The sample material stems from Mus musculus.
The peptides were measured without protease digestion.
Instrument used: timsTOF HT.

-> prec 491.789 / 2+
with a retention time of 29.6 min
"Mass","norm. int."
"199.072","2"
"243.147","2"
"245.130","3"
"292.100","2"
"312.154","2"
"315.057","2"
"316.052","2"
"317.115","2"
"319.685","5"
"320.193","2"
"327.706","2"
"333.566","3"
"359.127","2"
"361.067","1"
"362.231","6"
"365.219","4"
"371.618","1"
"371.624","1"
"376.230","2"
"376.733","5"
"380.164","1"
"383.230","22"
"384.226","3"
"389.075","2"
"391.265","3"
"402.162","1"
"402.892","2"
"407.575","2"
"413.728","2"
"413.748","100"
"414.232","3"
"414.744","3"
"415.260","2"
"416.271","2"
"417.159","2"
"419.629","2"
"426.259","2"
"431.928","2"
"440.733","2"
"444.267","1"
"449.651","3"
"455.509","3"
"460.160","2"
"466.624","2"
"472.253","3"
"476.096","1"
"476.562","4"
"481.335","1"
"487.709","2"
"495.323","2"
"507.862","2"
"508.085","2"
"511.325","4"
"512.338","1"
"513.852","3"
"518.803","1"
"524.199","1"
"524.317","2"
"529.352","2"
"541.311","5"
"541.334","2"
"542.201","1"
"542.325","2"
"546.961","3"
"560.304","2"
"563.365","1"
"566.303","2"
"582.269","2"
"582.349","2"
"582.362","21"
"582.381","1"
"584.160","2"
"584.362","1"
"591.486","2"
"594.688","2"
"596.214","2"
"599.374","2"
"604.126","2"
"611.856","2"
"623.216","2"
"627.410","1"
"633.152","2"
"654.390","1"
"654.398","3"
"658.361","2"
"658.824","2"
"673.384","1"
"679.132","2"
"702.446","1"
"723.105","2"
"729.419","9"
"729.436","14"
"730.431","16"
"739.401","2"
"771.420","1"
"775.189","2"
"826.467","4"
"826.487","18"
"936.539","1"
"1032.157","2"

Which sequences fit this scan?
  GVPFAKPPLG [99%]

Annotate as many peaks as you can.
245.130 -> internal PF; 365.219 -> y7(2+); 383.230 -> y4; 413.748 -> y8(2+); 472.253 -> b5; 511.325 -> y5; 582.349 -> b6-18; 582.362 -> y6; 729.436 -> y7; 826.487 -> y8